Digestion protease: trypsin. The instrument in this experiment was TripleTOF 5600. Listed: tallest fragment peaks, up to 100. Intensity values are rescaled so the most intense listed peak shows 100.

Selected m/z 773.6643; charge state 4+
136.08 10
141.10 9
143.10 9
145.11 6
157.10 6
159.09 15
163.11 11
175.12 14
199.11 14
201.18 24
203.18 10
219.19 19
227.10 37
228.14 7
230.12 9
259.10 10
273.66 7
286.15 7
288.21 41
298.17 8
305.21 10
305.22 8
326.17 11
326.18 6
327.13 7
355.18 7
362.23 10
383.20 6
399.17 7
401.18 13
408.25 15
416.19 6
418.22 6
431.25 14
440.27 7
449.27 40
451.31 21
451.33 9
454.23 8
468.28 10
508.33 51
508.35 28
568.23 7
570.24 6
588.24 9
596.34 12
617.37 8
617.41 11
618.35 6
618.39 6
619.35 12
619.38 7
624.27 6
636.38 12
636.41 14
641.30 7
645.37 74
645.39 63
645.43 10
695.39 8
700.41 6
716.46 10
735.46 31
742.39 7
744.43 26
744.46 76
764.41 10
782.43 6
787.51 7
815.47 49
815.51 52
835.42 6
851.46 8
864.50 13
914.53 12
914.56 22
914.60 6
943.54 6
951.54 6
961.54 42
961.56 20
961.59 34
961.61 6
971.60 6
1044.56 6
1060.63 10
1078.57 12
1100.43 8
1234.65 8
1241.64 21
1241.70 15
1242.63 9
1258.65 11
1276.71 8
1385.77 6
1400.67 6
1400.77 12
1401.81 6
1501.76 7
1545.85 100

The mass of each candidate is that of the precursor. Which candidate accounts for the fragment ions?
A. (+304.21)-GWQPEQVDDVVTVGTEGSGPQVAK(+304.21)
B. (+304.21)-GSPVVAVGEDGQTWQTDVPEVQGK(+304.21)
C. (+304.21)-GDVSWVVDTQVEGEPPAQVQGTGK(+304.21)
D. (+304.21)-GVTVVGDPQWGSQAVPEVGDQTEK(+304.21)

Answer B: (+304.21)-GSPVVAVGEDGQTWQTDVPEVQGK(+304.21). For the b and y ions, the match counts are 2 for A, 15 for B, 4 for C and 3 for D.

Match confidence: firm
Peak annotations: 159.09 [immonium W]; 228.14 [internal-AVG]; 326.17 [internal-VPE]; 362.23 [b1]; 431.25 [b2-H2O]; 449.27 [b2]; 451.31 [y1]; 454.23 [internal-PEVQ]; 508.33 [y2]; 618.39 [y3-H2O]; 636.41 [y3]; 645.39 [b4]; 716.46 [a5]; 735.46 [y4]; 744.46 [b5]; 864.50 [y5]; 914.56 [b7]; 943.54 [y6-H2O]; 961.56 [y6]; 971.60 [b8]; 1060.63 [y7]; 1276.71 [y9]; 1501.76 [b13]